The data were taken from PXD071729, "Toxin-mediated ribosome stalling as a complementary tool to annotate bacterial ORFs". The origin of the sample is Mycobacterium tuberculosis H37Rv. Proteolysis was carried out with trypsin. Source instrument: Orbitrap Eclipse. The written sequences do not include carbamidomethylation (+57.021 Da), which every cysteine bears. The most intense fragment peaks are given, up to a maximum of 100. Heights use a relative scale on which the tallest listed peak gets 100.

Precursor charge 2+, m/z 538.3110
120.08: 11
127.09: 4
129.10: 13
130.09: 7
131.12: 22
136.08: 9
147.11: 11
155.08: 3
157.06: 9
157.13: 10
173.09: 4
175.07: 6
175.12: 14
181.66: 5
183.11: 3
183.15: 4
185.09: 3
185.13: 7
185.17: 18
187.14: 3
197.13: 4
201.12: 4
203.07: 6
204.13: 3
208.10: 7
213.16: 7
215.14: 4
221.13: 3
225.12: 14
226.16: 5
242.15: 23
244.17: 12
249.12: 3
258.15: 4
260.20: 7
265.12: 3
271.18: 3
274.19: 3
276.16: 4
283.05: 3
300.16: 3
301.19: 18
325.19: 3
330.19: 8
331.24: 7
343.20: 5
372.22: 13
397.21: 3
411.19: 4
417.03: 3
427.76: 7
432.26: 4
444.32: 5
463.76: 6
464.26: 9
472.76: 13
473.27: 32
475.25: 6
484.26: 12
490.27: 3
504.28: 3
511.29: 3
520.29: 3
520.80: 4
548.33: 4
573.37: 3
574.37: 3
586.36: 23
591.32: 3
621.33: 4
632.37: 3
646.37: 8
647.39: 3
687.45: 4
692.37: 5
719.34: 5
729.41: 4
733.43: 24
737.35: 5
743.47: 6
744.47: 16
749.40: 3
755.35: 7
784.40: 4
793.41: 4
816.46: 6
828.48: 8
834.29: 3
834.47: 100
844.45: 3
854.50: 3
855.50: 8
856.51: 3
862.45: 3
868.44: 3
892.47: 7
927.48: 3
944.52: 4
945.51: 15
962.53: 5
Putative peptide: LQTFLTAGPK, 99%
Modified residues: none
Elemental formula: C50H82N12O14
Calculated mass: 1074.6073 Da
Precursor mass error: +0.1 ppm
From protein: Ribosome-binding ATPase YchF (ychF, O53459)
Peak identities:
mz,ion
834.47,y(8)
473.27,y(5)
733.43,y(7)
586.36,y(6)
242.15,b(2)
301.19,y(3)
945.51,y(9)-NH3
225.12,b(2)-NH3
472.76,y(9)-H2O^2
129.10,y(1)-H2O
372.22,y(4)
244.17,y(2)
147.11,y(1)
120.08,imm. F
130.09,y(1)-NH3
816.46,y(8)-H2O
226.16,y(2)-H2O
962.53,y(9)
343.20,b(3)
197.13,int LT-H2O
944.52,y(9)-H2O
127.09,int GP-CO
215.14,int LT
173.09,int TA
187.14,int LT-CO
249.12,int TF
221.13,int TF-CO
325.19,b(3)-H2O
155.08,int GP
Probable second peptide in the scan: SDQGLELALK (2+), giving b(2) 203.07, y(2) 260.20, y(3) 331.24, y(4) 444.32, y(7) 743.47, b(9) 927.48